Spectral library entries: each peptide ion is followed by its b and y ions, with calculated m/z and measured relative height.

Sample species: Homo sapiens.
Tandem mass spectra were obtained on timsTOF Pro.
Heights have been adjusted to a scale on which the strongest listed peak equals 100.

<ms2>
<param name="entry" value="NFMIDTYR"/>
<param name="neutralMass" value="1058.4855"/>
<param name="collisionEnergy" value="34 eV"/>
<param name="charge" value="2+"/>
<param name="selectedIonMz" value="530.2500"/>
<mz>945.450 798.381 667.341 554.257 439.230 393.159</mz>
<height>11 100 92 86 89 45</height>
<label>"y7" "y6" "y5" "y4" "y3" "b3"</label>
</ms2>

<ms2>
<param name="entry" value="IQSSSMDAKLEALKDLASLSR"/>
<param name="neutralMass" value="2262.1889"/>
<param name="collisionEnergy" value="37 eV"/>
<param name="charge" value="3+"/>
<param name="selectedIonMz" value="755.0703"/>
<mz>1315.758 1202.674 1075.560 1073.631 1011.530 1002.594 968.014 889.510 880.982 820.351 761.415 757.949 749.313 722.430 646.388 601.841 533.304 462.267 329.182 242.150</mz>
<height>8 21 34 38 100 7 26 15 22 12 30 17 13 32 22 39 18 20 17 14</height>
<label>"y12" "y11" "y20²⁺" "y10" "y19²⁺" "y9" "y18²⁺" "y8" "y16²⁺" "b8" "y7" "y14²⁺" "b7" "y13²⁺" "y6" "y11²⁺" "y5" "y4" "b3" "b2"</label>
</ms2>

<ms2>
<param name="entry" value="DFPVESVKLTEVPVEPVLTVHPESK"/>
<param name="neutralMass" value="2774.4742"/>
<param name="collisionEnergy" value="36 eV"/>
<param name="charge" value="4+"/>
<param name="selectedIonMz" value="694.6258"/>
<mz>1431.784 1344.705 1245.636 1235.663 1208.670 1106.620 1015.546 1009.568 910.499 797.415 765.930 716.396 696.367 597.299 588.266 553.814 505.287 460.240 455.753 263.103</mz>
<height>31 30 26 39 6 44 30 47 85 44 99 43 52 52 54 100 33 54 62 37</height>
<label>"y13" "b12" "b11" "y11" "y22²⁺" "y10" "b9" "y9" "y8" "y7" "y14²⁺" "y13²⁺" "y6" "y5" "b5" "y10²⁺" "y9²⁺" "y4" "y8²⁺" "b2"</label>
</ms2>

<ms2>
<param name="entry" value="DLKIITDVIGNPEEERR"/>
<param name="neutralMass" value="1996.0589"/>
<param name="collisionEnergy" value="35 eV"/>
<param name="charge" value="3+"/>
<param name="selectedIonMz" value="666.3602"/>
<mz>986.465 911.981 884.981 820.934 764.392 707.850 657.326 599.812 583.381 506.308 493.736 470.297 460.263 357.213</mz>
<height>20 3 29 35 100 29 16 57 24 3 42 36 22 44</height>
<label>"y8" "b16²⁺" "y15²⁺" "y14²⁺" "y13²⁺" "y12²⁺" "y11²⁺" "y10²⁺" "b5" "b9²⁺" "y8²⁺" "b4" "y3" "b3"</label>
</ms2>

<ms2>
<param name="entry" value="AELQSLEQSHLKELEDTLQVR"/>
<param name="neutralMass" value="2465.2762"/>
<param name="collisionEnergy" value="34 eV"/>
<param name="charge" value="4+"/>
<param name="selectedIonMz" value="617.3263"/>
<mz>1230.669 1013.034 973.531 912.976 860.447 784.426 731.405 672.380 616.378 615.838 515.330 314.171 201.087</mz>
<height>80 55 92 63 45 72 61 38 34 96 73 67 100</height>
<label>"y10" "y17²⁺" "y8" "y15²⁺" "y7" "y13²⁺" "y6" "y11²⁺" "y5" "y10²⁺" "y4" "b3" "b2"</label>
</ms2>

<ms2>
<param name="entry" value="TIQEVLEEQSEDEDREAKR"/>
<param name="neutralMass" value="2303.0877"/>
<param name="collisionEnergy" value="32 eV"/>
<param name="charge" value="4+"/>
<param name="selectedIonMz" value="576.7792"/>
<mz>916.935 867.400 810.858 774.422 746.337 684.393 681.816 617.787 571.309 503.294 472.240 452.236 343.198</mz>
<height>63 73 62 47 88 8 61 74 30 50 31 100 22</height>
<label>"y15²⁺" "y14²⁺" "y13²⁺" "y6" "y12²⁺" "b6" "y11²⁺" "y10²⁺" "b5" "y4" "b4" "y7²⁺" "b3"</label>
</ms2>

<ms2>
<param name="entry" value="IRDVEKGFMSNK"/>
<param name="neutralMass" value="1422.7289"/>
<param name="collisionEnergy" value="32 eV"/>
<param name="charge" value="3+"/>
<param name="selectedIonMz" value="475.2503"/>
<mz>945.515 811.413 798.447 683.318 626.297 613.330 484.288 479.228 385.219</mz>
<height>35 43 76 10 88 60 100 38 94</height>
<label>"b8" "y7" "b7" "y6" "y5" "b5" "b4" "y4" "b3"</label>
</ms2>

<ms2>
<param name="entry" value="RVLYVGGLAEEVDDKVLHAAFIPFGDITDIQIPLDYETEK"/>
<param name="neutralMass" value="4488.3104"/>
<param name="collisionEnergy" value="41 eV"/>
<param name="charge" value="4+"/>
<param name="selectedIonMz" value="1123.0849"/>
<mz>1571.316 1235.615 1198.652 1107.557 1047.517 994.473 929.009 782.891 674.853 669.309 554.282 529.803</mz>
<height>44 28 56 25 48 100 47 88 55 60 58 76</height>
<label>"b29²⁺" "y10" "b22²⁺" "y9" "y18²⁺" "y8" "b17²⁺" "y13²⁺" "y11²⁺" "y5" "y9²⁺" "b10²⁺"</label>
</ms2>

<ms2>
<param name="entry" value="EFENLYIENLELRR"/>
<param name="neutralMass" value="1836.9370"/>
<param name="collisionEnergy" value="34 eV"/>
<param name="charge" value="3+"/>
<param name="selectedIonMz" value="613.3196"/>
<mz>929.516 854.954 796.351 781.420 716.899 659.878 633.288 603.336 521.804 465.262</mz>
<height>38 42 27 34 57 43 23 100 49 68</height>
<label>"y7" "y13²⁺" "b6" "y12²⁺" "y11²⁺" "y10²⁺" "b5" "y9²⁺" "y8²⁺" "y7²⁺"</label>
</ms2>

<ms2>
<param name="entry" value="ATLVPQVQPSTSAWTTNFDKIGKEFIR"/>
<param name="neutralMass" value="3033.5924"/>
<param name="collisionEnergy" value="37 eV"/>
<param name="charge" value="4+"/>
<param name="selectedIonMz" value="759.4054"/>
<mz>1366.748 1277.158 1163.595 1099.566 956.999 877.965 837.483 784.925 749.430 734.401 683.878 610.356 553.322 495.808</mz>
<height>7 38 63 64 61 60 55 43 61 67 43 60 43 100</height>
<label>"y11" "y22²⁺" "y20²⁺" "y19²⁺" "y16²⁺" "y14²⁺" "b8" "y13²⁺" "y6" "y12²⁺" "y11²⁺" "b6" "y9²⁺" "y8²⁺"</label>
</ms2>

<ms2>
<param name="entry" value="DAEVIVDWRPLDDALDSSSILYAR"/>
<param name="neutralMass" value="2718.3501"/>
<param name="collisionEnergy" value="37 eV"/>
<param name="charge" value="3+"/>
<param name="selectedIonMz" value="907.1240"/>
<mz>1294.679 1202.629 1181.595 1153.095 1084.542 1047.019 1011.511 989.505 896.484 818.415 809.452 798.389 762.870 742.362 722.420 635.388 627.335 562.801 528.266 522.303 415.182 316.114</mz>
<height>28 89 38 73 30 41 24 59 35 57 82 47 62 47 59 58 44 54 61 49 100 90</height>
<label>"b11" "y21²⁺" "b10" "y20²⁺" "b9" "y18²⁺" "y9" "y17²⁺" "y8" "y15²⁺" "y7" "b14²⁺" "b13²⁺" "b7" "y6" "y5" "b6" "y10²⁺" "b5" "y4" "b4" "b3"</label>
</ms2>

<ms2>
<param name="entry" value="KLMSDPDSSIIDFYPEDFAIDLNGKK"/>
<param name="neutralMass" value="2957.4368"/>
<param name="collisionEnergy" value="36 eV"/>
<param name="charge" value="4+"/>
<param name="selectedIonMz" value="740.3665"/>
<mz>1346.695 1249.642 1120.600 1074.514 1005.573 961.430 942.973 886.430 874.398 858.504 828.917 787.467 787.365 755.383 674.383 673.851 672.339 651.816 625.325 575.286 559.356 537.760 446.272 373.227</mz>
<height>44 32 30 19 43 62 58 22 64 28 54 61 40 53 62 78 34 64 63 100 57 6 39 80</height>
<label>"y12" "y11" "y10" "b10" "y9" "b9" "y16²⁺" "y15²⁺" "b8" "y8" "y14²⁺" "y7" "b7" "y13²⁺" "y6" "y12²⁺" "b6" "b12²⁺" "y11²⁺" "b5" "y5" "b10²⁺" "y4" "b3"</label>
</ms2>